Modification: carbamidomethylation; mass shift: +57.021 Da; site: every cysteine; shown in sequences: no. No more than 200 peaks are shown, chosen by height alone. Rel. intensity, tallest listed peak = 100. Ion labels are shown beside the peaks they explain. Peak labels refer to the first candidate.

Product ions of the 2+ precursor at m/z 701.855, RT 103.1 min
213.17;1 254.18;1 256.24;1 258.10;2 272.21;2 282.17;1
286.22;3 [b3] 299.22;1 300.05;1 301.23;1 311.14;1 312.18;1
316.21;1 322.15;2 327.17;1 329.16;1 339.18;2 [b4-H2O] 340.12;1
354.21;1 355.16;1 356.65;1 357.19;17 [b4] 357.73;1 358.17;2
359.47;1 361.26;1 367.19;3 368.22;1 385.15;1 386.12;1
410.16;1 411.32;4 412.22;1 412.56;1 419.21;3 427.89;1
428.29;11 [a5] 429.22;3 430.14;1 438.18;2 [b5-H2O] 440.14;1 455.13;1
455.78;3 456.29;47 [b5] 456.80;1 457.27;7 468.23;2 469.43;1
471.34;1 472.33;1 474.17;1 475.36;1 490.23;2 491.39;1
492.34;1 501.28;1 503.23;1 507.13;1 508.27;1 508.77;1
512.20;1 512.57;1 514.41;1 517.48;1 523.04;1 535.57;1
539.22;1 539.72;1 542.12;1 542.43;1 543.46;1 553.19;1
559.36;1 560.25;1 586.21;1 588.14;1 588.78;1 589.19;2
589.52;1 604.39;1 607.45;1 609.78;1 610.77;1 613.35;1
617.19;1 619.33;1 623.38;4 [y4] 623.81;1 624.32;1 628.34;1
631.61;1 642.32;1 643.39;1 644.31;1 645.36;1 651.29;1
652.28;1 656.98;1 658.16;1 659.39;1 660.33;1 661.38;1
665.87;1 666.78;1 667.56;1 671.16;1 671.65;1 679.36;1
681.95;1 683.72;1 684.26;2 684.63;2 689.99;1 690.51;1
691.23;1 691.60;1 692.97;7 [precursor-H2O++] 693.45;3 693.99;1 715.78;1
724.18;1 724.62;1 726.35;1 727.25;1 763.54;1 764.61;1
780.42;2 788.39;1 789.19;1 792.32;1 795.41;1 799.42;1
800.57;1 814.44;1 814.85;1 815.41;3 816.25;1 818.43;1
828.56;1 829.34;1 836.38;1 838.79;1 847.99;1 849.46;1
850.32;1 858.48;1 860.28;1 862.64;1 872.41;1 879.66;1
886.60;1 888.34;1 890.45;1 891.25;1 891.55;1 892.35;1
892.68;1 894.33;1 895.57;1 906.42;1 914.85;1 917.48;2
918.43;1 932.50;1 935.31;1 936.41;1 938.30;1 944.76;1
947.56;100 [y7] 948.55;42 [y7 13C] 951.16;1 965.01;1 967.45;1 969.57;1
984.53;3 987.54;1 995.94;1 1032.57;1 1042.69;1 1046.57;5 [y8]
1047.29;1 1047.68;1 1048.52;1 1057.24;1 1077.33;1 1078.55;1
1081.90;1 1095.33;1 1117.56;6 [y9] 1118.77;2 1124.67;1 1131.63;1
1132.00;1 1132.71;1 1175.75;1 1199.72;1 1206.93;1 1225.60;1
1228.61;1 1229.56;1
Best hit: GVEAVPNIDFWR
Match probability: 0.99
Molecular formula: C65H95N17O18; Intensity explained: 58%; Bonds covered: 4 of 11; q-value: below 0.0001; Protein: Autophagy-related protein 27 (AB1Y20_017971, A0AB34JN66); Observed mass: 1401.695 Da; Residues whose order the peaks leave open: G1-E3, P6-I8, D9-R12

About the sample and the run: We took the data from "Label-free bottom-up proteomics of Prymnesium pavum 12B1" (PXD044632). Taxonomy: Prymnesium parvum. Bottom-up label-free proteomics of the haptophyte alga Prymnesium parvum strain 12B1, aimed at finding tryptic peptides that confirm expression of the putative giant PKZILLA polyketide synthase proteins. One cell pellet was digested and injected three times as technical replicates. Recorded for this sample: strain: 12B1; material: lyophilized cell pellet; extract: tryptic peptides (urea/SDS lysate). Peptides were produced with trypsin as the protease. Fragmentation was carried out by CID, with Orbitrap Fusion as the instrument. The fragment scans are low resolution (about ±0.5 m/z).